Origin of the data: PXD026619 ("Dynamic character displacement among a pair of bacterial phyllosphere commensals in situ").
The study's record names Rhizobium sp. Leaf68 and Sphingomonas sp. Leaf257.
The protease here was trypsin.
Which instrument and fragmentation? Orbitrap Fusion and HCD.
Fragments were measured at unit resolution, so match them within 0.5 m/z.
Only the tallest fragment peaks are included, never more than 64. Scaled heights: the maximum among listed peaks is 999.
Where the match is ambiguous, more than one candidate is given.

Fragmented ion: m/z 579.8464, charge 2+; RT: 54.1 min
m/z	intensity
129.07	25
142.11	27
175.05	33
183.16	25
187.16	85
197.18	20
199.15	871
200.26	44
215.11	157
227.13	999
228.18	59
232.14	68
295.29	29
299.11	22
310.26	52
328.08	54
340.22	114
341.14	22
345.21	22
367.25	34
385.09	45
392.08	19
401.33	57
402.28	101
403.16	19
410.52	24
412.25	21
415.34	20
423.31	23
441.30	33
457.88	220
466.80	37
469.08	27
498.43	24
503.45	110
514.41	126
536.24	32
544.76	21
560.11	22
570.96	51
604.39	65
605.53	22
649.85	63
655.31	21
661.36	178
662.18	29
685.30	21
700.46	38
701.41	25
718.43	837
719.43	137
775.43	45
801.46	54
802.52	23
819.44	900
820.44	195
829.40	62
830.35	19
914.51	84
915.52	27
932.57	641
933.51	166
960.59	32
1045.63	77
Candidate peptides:
  ILLTGGTTGIGR | firm
Mods: none
Elemental formula: C50H91N15O16
Matched intensity: 85%
Cleavages seen: 11 of 11
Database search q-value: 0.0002
From protein: SDR family oxidoreductase (N4G62_07895, A0ABU5LQC6)
Position in protein: 14-25
Order not shown by the fragments: none
Identified fragments: 227.13 [b2+], 819.44 [y9+], 199.15 [a2+], 718.43 [y8+], 932.57 [y10+], 457.88 [y10-H2O++], 820.44 [y9+ isotope], 661.36 [y7+], 933.51 [y10+ isotope], 215.11 [y2-NH3+], 719.43 [y8+ isotope], 514.41 [y11-H2O++], 340.22 [b3+], 503.45 [y5+], 402.28 [y4+], 914.51 [y10-H2O+], 1045.63 [y11+], 232.14 [y2+], 604.39 [y6+], 801.46 [y9-H2O+], 570.96 [prec-H2O++], 700.46 [y8-H2O+], 466.80 [y10++], 175.05 [y1+], 441.30 [b4+], 662.18 [y7+ isotope], 498.43 [b5+], 423.31 [b4-H2O+], 605.53 [y6+ isotope], 345.21 [y3+], 403.16 [y4+ isotope]